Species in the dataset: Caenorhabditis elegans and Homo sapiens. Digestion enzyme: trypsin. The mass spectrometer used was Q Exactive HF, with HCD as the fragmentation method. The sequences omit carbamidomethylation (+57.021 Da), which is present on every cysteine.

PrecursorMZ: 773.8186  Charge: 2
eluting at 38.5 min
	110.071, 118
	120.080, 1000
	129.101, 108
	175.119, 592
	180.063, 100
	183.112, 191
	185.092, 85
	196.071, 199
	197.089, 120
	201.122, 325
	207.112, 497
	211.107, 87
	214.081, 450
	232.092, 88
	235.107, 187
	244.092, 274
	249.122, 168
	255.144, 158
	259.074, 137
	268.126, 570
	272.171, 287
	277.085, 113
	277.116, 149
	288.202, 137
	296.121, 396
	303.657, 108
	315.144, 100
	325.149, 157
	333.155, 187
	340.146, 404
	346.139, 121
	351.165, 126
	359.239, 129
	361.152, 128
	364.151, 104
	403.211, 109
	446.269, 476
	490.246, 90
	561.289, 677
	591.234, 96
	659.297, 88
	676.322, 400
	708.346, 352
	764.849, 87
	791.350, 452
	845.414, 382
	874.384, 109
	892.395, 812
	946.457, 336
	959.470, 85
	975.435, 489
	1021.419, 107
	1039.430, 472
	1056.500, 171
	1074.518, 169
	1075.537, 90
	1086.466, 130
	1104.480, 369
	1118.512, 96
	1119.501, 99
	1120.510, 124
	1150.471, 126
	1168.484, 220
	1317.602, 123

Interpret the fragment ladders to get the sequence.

Precursor m/z = 773.8186, charge = 2+, neutral mass = 1545.623 Da.

The y ions, taken from the C-terminus, build up from water plus a proton (19.018):
y1 175.119: +156.101 = R
y2 288.202: +113.083 = L/I
y3 359.239: +71.037 = A
y4 446.269: +87.030 = S
y6 676.322: +230.053 = a gap consistent with D + D
y7 791.350: +115.028 = D
y8 892.395: +101.045 = T
y9 1039.430: +147.035 = M(+15.99)
y10 1168.484: +129.054 = E
Gap from the last y ion to MH+: 378.15 = an unresolved gap

The steps fix <gap 378.15>EM[+15.9949]TD<gap 230.053>SALR, where a mass stands for residues that they leave open. L stands for leucine or isoleucine, which have the same mass.

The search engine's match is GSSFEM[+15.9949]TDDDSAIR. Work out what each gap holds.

- GSSF: calculated 378.154, observed 378.15
- DD: calculated 230.054, observed 230.053
Calculated mass 1545.625 Da; observed 1545.623 Da.

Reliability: 0.99
Fragment assignments: 120.080 [imm F], 892.395 [y8], 175.119 [y1], 207.112 [internal SF-CO], 975.435 [y9-CH4SO], 446.269 [y4], 1039.430 [y9], 791.350 [y7], 214.081 [b3-H2O], 676.322 [y6], 1104.480 [y10-CH4SO], 1168.484 [y10], 235.107 [internal SF], 249.122 [internal FE-CO], 277.116 [internal FE], 259.074 [internal EM[+15.9949]-H2O], 288.202 [y2], 359.239 [y3], 361.152 [b4-H2O], 1150.471 [y10-H2O], 346.139 [internal SFE-H2O], 277.085 [internal EM[+15.9949]], 874.384 [y8-H2O], 1021.419 [y9-H2O], 364.151 [internal SFE], 591.234 [b6-CH4SO], 232.092 [b3], 659.297 [y6-NH3]